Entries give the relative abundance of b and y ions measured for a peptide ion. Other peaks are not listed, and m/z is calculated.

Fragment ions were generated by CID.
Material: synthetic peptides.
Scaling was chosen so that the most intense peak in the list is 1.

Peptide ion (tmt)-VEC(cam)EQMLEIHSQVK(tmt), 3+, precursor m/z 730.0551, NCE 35
329.239=0.04[b1] 345.721=0.02[y4^2+] 376.276=0.34[y1] 414.250=0.34[y5^2+] 458.281=0.08[b2]
470.793=0.22[y6^2+] 475.344=0.29[y2] 535.314=0.04[y7^2+] 591.856=0.05[y8^2+] 603.403=0.35[y3]
618.312=0.05[b3] 657.376=0.06[y9^2+] 690.435=1.00[y4] 721.405=0.16[y10^2+] 747.354=0.08[b4]
749.865=0.43[b10^2+] 785.927=0.02[y11^2+] 793.381=0.36[b11^2+] 827.494=0.49[y5] 857.411=0.24[b12^2+]
865.942=0.05[y12^2+] 875.413=0.24[b5] 906.945=0.40[b13^2+] 930.463=0.05[y13^2+] 940.578=0.09[y6]
1006.453=0.31[b6] 1069.620=0.08[y7] 1119.538=0.09[b7] 1248.580=0.42[b8] 1361.664=0.36[b9]

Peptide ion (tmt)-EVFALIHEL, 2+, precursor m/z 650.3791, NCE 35
398.203=0.18[y3] 458.281=0.01[b2] 511.287=0.05[y4] 520.311=0.33[b7^2+] 584.832=1.00[b8^2+]
605.350=0.02[b3] 624.372=0.01[y5] 676.387=0.06[b4] 789.471=0.22[b5] 902.555=0.52[b6]
1039.614=0.02[b7]

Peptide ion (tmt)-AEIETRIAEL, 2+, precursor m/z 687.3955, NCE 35
301.207=0.11[b1] 351.711=0.02[y6^2+] 430.250=0.31[b2] 465.266=0.21[b6^2+] 521.808=0.07[b7^2+]
543.334=0.25[b3] 557.327=0.12[b8^2+] 601.367=0.03[y5] 621.848=0.95[b9^2+] 672.377=1.00[b4]
702.414=0.89[y6] 773.424=0.05[b5] 831.457=0.10[y7] 929.525=0.01[b6] 944.541=0.23[y8]
1042.609=0.01[b7] 1073.584=0.12[y9] 1113.646=0.02[b8]

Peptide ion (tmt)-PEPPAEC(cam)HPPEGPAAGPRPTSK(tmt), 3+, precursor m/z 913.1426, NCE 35
376.276=0.02[y1] 456.266=0.24[b2] 463.308=0.03[y2] 553.318=0.01[b3] 557.333=0.01[y9^2+]
574.274=0.02[b8^2+] 605.859=0.02[y10^2+] 622.800=0.01[b9^2+] 634.370=0.35[y11^2+] 661.408=0.05[y4]
698.891=0.02[y12^2+] 721.408=0.03[b5] 735.848=0.03[b11^2+] 747.417=0.03[y13^2+] 764.359=0.03[b12^2+]
795.944=0.82[y14^2+] 812.885=0.03[b13^2+] 848.404=0.08[b14^2+] 850.451=0.12[b6] 864.473=0.06[y15^2+]
883.922=0.06[b15^2+] 944.488=0.09[y16^2+] 960.959=0.01[b17^2+] 971.584=0.03[y7] 1009.010=0.02[y17^2+]
1010.481=0.07[b7] 1039.010=0.02[b18^2+] 1042.621=0.01[y8] 1044.528=0.04[y18^2+] 1093.055=0.07[y19^2+]
1113.658=0.01[y9] 1138.060=0.01[b20^2+] 1141.581=1.00[y20^2+] 1147.540=0.27[b8] 1210.711=0.03[y10]
1267.732=0.09[y11] 1470.688=0.10[b11] 1493.827=0.05[y13] 1590.880=0.10[y14]

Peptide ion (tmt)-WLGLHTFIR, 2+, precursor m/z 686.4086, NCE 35
288.203=0.05[y2] 337.193=0.01[y5^2+] 393.735=0.01[y6^2+] 416.250=0.69[b1] 418.753=0.25[b5^2+]
435.271=0.06[y3] 469.276=0.52[b6^2+] 478.787=0.03[y8^2+] 529.334=0.52[b2] 536.319=0.16[y4]
542.811=0.30[b7^2+] 586.355=0.32[b3] 599.353=0.22[b8^2+] 673.378=0.38[y5] 699.439=0.40[b4]
786.462=0.38[y6] 836.498=0.28[b5] 843.484=0.96[y7] 937.546=0.12[b6] 956.568=1.00[y8]
1084.614=0.16[b7] 1197.698=0.33[b8]

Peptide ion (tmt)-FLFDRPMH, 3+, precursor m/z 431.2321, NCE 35
156.077=0.12[y1] 270.639=0.07[y4^2+] 377.239=0.02[b1] 384.170=0.02[y3] 401.687=0.04[y6^2+]
454.763=0.08[b5^2+] 490.323=0.08[b2] 503.290=0.03[b6^2+] 540.271=0.01[y4] 568.810=1.00[b7^2+]
637.391=0.01[b3] 655.298=0.03[y5] 752.418=0.08[b4]

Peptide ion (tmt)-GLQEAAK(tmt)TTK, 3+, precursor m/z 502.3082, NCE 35
147.113=0.03[y1] 175.108=0.02[y3^2+] 248.160=0.15[y2] 287.192=0.04[b1] 349.208=0.24[y3]
353.737=0.08[y4^2+] 389.255=0.15[y5^2+] 400.276=0.26[b2] 424.774=0.72[y6^2+] 489.295=0.18[y7^2+]
528.334=0.22[b3] 553.324=0.05[y8^2+] 578.858=1.00[b7^2+] 609.866=0.03[y9^2+] 629.382=0.74[b8^2+]
657.377=0.68[b4] 679.906=0.62[b9^2+] 706.466=0.10[y4] 728.414=0.10[b5] 777.503=0.11[y5]
799.451=0.04[b6] 848.540=0.13[y6] 977.583=0.02[y7]

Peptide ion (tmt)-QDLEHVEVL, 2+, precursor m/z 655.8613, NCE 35
426.724=0.26[b5^2+] 473.256=0.04[b2] 476.258=0.18[b6^2+] 540.780=1.00[b7^2+] 586.340=0.02[b3]
590.314=0.88[b8^2+] 596.340=0.02[y5] 715.382=0.08[b4] 838.467=0.01[y7] 852.441=0.06[b5]
951.510=0.05[b6]

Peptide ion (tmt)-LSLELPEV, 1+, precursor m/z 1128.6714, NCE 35
343.254=0.02[b1] 344.182=0.01[y3] 430.286=0.05[b2] 543.370=0.09[b3] 672.413=0.69[b4]
785.497=1.00[b5] 786.424=0.03[y7] 882.550=0.03[b6] 1011.592=0.19[b7]

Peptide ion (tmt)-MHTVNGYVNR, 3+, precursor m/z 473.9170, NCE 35
175.119=0.01[y1] 249.638=0.08[b2^2+] 289.162=0.04[y2] 300.162=0.40[b3^2+] 349.696=0.28[b4^2+]
361.211=0.08[b1] 388.230=0.15[y3] 406.718=0.27[b5^2+] 411.217=0.01[y7^2+] 435.229=0.17[b6^2+]
498.270=0.23[b2] 516.760=0.05[b7^2+] 530.270=0.01[y9^2+] 551.294=0.12[y4] 566.295=0.03[b8^2+]
599.317=0.13[b3] 608.315=0.28[y5] 623.316=0.03[b9^2+] 698.386=0.05[b4] 722.358=1.00[y6]
821.426=0.05[y7]

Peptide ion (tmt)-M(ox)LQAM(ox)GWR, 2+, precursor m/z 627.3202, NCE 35
361.198=0.25[y2] 377.206=1.00[b1] 382.679=0.04[y6^2+] 418.220=0.62[y3] 439.221=0.08[y7^2+]
490.290=0.62[b2] 636.292=0.38[y5] 689.385=0.75[b4] 764.351=0.50[y6] 836.421=0.79[b5]
877.435=0.96[y7] 893.442=0.42[b6] 1079.521=0.71[b7]

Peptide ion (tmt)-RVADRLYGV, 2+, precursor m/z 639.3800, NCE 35
336.206=0.07[b4^2+] 386.271=0.09[b1] 414.256=0.11[b5^2+] 470.798=0.04[b6^2+] 485.340=0.02[b2]
552.330=0.18[b7^2+] 556.377=0.07[b3] 580.841=0.19[b8^2+] 607.356=1.00[y5] 671.404=0.70[b4]
722.383=0.04[y6] 793.420=0.05[y7] 892.489=0.18[y8] 1103.652=0.04[b7]